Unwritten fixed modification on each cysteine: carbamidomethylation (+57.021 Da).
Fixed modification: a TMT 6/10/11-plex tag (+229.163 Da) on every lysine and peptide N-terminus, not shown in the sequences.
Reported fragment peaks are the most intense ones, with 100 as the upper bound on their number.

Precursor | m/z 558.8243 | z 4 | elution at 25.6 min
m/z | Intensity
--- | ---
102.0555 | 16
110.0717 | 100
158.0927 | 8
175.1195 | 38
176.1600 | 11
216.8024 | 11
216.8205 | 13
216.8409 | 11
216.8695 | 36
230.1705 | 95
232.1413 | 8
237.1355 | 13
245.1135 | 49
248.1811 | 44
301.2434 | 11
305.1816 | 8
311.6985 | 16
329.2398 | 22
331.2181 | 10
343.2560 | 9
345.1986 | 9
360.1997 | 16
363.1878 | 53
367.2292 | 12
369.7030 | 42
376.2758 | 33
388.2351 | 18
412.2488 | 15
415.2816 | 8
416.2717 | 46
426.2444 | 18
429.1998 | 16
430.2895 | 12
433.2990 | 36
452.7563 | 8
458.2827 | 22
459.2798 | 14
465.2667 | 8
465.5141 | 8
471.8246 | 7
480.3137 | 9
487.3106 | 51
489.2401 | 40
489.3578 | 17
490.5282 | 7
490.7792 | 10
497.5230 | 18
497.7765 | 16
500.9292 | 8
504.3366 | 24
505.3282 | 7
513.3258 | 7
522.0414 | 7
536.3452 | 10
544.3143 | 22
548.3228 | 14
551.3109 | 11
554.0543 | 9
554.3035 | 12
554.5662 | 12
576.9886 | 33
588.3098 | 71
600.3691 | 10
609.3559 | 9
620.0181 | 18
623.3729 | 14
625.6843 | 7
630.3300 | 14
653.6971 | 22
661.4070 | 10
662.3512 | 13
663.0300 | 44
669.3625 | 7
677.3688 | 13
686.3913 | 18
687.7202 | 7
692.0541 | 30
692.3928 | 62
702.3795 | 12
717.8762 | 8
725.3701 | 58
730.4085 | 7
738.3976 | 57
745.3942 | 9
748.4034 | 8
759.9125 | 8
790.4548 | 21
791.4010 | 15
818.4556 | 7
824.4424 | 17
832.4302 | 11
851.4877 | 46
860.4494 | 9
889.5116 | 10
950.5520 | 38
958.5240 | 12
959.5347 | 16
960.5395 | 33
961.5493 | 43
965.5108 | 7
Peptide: IKELEQEREDQK
P(correct): 0.90
Modified residues: only the fixed ones; Calculated monoisotopic mass: 2231.2730 Da; From protein: Survival of motor neuron-related-splicing factor 30 (Smndc1, Q4QQU6); Protein's organism: Rattus norvegicus; Observed mass: 2231.268 Da
Fragment ions:
| m/z | ion |
|---|---|
| 376.2758 | y1 |
| 504.3366 | y2 |
| 748.4034 | y4 |
| 452.7563 | y5^2+ |
| 702.3795 | y9^2+ |
| 343.2560 | b1 |
| 415.2816 | b3^2+ |
| 471.8246 | b4^2+ |
| 536.3452 | b5^2+ |
| 600.3691 | b6^2+ |
| 576.9886 | b10^3+ |
| 487.3106 | y2-17 |
| 554.5662 | p-17^4+ |
| 102.0555 | E immonium |
| 230.1705 | cleaved tag |

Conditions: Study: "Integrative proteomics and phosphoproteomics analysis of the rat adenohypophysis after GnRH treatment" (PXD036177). This one is from Rattus norvegicus. Sample conditions: material: adenohypophysis; multiplexed conditions: negative control and GnRH (gonadorelin) treated. The enzyme used for digestion was trypsin. Instrument: Q Exactive HF (fragmentation by HCD).